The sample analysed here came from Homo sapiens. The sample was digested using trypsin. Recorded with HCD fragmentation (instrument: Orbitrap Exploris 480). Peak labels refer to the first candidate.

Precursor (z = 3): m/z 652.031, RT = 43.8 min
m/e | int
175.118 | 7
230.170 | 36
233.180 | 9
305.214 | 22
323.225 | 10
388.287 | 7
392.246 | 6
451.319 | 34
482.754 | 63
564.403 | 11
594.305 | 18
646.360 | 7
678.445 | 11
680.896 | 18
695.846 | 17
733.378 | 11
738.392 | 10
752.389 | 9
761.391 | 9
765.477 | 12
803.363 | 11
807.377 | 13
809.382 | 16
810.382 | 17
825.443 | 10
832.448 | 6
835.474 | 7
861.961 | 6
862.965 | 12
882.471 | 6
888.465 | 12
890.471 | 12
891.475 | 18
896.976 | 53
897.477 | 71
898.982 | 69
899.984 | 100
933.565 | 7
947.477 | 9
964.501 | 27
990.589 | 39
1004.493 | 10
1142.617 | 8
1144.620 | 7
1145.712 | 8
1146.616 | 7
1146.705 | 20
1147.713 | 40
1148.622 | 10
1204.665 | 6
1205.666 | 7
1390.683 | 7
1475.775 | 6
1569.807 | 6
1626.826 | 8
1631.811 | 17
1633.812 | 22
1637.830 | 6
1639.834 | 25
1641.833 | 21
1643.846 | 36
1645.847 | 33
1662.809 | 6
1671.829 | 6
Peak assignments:
y1: 451.319
y2: 564.403
y3: 678.445
y4: 765.477
y6: 933.565
y7: 990.589
y10 2+: 680.896
b1: 392.246
b3: 594.305
b6: 964.501
b6 2+: 482.754
b11: 1390.683
b11 2+: 695.846
b12 2+: 752.389
b4-NH3: 733.378
b5-NH3: 832.448
b6-NH3: 947.477
b7-NH3: 1004.493
parent-NH3 3+: 646.360
whole tag: 305.214
Putative peptide: [+304.2071]-SSDRVDGPASNLK[+304.2071] (0.99)
Calculated monoisotopic mass: 1953.0776 Da | Share of listed intensity explained: 29% | Backbone bonds with an ion: 8 of 12 | Source protein: Collagen alpha-3(VI) chain (COL6A3, P12111) | Position in protein: 952-964 | Taxon: Homo sapiens | Residues the ladder does not order: S2-D3, R4-D6, P8-A9